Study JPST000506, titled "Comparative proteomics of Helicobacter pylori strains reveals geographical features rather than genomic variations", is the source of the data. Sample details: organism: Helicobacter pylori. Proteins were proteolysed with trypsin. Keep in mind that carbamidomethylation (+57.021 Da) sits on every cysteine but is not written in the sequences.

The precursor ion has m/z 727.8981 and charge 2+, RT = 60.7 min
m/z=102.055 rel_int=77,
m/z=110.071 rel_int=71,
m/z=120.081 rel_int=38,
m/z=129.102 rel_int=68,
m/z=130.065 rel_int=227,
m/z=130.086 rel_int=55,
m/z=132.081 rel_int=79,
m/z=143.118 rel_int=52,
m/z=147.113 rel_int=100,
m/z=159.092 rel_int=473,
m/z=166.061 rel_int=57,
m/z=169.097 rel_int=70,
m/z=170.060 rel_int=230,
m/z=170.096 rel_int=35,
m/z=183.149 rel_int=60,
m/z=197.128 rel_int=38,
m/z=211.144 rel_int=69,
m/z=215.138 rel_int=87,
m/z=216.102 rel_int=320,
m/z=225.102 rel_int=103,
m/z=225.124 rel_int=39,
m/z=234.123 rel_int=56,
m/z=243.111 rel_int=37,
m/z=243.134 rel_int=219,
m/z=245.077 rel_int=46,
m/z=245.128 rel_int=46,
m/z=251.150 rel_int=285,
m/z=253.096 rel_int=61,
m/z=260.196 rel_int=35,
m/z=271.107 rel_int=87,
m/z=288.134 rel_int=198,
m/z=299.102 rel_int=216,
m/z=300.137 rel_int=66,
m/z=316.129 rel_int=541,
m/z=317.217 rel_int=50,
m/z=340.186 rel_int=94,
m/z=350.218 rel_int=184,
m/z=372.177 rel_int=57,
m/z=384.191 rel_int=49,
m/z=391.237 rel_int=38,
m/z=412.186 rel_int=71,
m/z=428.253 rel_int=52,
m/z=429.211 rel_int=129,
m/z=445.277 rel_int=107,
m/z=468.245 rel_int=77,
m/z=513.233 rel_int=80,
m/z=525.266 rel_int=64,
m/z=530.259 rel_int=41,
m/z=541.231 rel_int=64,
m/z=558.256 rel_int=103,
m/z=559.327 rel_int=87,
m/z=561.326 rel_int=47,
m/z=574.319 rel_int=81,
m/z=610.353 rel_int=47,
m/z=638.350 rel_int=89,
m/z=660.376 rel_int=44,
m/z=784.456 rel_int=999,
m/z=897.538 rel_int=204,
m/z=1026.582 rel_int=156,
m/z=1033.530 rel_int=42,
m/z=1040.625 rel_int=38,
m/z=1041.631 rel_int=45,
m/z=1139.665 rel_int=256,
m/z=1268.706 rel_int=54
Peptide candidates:
  WELEIPLEQGIK, 99%
Modified residues: none
Elemental formula: C68H107N15O20
Precursor error: -0.0 ppm
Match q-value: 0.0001
Precursor neutral mass: 1453.782 Da
Order not fixed by the main ion series: P6-L7
Peak annotations:
* 784.456 = y7+
* 316.129 = b2+
* 159.092 = imm(W)
* 1139.665 = y10+
* 243.134 = int EL
* 897.538 = y8+
* 288.134 = a2+
* 1026.582 = y9+
* 429.211 = b3+
* 445.277 = y4+
* 558.256 = b4+
* 147.113 = y1+
* 340.186 = int EIP
* 638.350 = int PLEQGI
* 215.138 = int EL-CO
* 574.319 = y5+
* 102.055 = imm(E)
* 468.245 = int PLEQ
* 211.144 = int IP
* 129.102 = y1-H2O+
* 525.266 = int PLEQG
* 183.149 = int IP-CO
* 372.177 = int ELE
* 130.086 = y1-NH3+
* 1268.706 = y11+
* 428.253 = y4-NH3+
* 317.217 = y3+
* 561.326 = y10-H2O++
* 530.259 = a4+
* 225.124 = int EL-H2O
* 260.196 = y2+